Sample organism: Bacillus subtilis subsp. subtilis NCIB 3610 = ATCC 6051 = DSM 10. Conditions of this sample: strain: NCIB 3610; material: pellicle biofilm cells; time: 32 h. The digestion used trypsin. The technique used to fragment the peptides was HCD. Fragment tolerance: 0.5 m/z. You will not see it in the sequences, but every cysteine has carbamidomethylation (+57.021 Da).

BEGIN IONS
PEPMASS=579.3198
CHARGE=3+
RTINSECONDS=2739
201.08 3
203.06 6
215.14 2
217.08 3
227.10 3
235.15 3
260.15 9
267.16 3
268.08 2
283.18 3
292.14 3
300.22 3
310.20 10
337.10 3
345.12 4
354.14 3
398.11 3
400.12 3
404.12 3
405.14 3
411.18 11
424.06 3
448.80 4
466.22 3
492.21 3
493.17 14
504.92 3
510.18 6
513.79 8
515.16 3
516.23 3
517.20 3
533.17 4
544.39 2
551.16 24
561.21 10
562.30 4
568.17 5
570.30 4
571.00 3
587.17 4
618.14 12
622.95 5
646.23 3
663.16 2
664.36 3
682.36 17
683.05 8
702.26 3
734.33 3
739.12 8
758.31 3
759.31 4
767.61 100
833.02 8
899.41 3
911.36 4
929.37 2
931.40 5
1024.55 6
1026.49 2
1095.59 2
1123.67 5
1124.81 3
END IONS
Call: AMGLEVIRDQIVTYK
Est. probability: 0.99
Modified residues: none | Elemental formula: C77H130N20O23S | Backbone bonds with an ion: 8 of 14 | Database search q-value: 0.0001 | Precursor neutral mass: 1734.938 Da | Order not shown by the fragments: V6-I11, Y14-K15
Identified fragments:
mz,ion
203.06,b2
260.15,b3
310.20,y2
411.18,y3
492.21,y4-H2O
510.18,y4
618.14,y10^2
682.36,y11^2
739.12,y12^2
767.61,y13^2
833.02,y14^2